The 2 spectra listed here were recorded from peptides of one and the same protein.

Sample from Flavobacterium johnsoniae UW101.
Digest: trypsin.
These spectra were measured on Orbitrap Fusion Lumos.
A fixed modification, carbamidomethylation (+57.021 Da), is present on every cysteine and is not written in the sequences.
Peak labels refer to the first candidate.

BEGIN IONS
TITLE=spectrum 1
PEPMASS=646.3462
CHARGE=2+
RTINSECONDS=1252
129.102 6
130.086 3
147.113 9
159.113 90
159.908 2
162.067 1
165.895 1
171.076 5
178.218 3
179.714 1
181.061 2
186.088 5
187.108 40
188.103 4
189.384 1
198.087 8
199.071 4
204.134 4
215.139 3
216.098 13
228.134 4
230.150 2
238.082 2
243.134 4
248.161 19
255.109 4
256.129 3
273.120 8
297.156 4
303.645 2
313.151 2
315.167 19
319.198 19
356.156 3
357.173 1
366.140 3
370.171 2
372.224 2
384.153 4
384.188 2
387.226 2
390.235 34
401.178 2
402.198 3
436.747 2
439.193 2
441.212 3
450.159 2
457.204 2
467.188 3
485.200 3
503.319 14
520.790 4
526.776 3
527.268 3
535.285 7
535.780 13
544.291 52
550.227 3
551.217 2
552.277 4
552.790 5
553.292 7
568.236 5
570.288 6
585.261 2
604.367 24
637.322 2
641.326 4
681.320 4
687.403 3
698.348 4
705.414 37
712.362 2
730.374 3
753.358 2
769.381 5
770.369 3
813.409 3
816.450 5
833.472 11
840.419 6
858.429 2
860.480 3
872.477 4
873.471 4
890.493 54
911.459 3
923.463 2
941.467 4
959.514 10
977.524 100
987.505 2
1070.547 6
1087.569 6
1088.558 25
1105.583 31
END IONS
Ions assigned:
147.113 y1 +K
248.161 y2 +T
319.198 y3 +A
390.235 y4 +A
503.319 y5 +I
604.367 y6 +T
705.414 y7 +T
833.472 y8 +Q
890.493 y9 +G
977.524 y10 +S
1105.583 y11 +Q
553.292 y11 2+
187.108 b2 +SV
315.167 b3 +Q
402.198 b4 +S
129.102 y1-H2O
130.086 y1-NH3
230.150 y2-H2O
372.224 y4-H2O
687.403 y7-H2O
816.450 y8-NH3
872.477 y9-H2O
873.471 y9-NH3
436.747 y9-H2O 2+
959.514 y10-H2O
1087.569 y11-H2O
1088.558 y11-NH3
544.291 y11-H2O 2+
297.156 b3-H2O
384.188 b4-H2O
441.212 b5-H2O
159.113 a2
186.088 internal-GQ
188.103 internal-QS-CO
198.087 internal-QS-H2O
215.139 internal-TI
216.098 internal-QS
228.134 internal-VQ
255.109 internal-QSG-H2O
273.120 internal-QSG
387.226 internal-TTIA
401.178 internal-QSGQ
Proposed sequence: SVQSGQTTIAATK
How sure: firm, 99%
Close rivals: nothing close

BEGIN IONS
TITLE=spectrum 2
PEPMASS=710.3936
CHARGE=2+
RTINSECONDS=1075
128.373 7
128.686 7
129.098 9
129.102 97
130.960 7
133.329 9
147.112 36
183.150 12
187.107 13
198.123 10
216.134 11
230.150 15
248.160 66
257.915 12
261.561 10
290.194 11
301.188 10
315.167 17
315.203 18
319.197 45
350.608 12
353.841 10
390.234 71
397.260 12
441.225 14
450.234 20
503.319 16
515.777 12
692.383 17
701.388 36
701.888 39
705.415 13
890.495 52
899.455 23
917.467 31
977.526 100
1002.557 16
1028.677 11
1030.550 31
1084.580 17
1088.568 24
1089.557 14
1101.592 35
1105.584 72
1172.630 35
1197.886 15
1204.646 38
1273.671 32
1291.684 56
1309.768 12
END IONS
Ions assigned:
147.112 y1 +K
248.160 y2 +T
319.197 y3 +A
390.234 y4 +A
503.319 y5 +I
705.415 y7 +TT
890.495 y9 +GQ
977.526 y10 +S
1105.584 y11 +Q
1204.646 y12 +V
1291.684 y13 +S
216.134 b2 +KS
315.203 b3 +V
917.467 b9
1030.550 b10 +I
515.777 b10 2+
1101.592 b11 +A
1172.630 b12 +A
1273.671 b13 +T
129.102 y1-H2O
230.150 y2-H2O
301.188 y3-H2O
1088.568 y11-NH3
198.123 b2-H2O
899.455 b9-H2O
450.234 b9-H2O 2+
1002.557 a10
701.388 precursor-H2O 2+
187.107 internal-SV
315.167 internal-SVQ
701.888 precursor-H2O 2+ iso1
Proposed sequence: KSVQSGQTTIAATK
How sure: firm, 99%
Close rivals: nothing close

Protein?
Uncharacterized protein (Fjoh_2052, A5FI92).

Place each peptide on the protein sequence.
KSVQSGQTTIAATK (290-303), SVQSGQTTIAATK (291-303).

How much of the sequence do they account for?
Coverage = 14/362 residues = 4%.